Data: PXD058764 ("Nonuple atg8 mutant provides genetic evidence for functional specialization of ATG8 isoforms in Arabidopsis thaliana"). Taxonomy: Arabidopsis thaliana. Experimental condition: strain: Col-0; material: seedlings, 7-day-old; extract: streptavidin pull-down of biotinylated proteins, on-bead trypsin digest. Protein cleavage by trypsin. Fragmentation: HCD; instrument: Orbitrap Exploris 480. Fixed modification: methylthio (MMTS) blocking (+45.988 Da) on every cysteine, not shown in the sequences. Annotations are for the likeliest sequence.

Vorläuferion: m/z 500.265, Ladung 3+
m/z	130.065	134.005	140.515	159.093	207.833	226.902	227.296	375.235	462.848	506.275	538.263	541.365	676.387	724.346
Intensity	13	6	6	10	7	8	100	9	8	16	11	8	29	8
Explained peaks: 375.235: y3 | 506.275: y4 | 676.387: y6 | 538.263: b5 | 724.346: b6 | 159.093: W immonium
Best match: SHIAEWVGLMLSR
Assignment confidence: fairly confident
PTMs: none | Chemical formula: C67H107N19O18S | Monoisotopic mass: 1497.7762 Da | Bond coverage: 5 of 12 | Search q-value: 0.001 | Protein: LRR receptor-like serine/threonine-protein kinase IOS1 (IOS1, Q9C8I6) | Position in protein: 794-806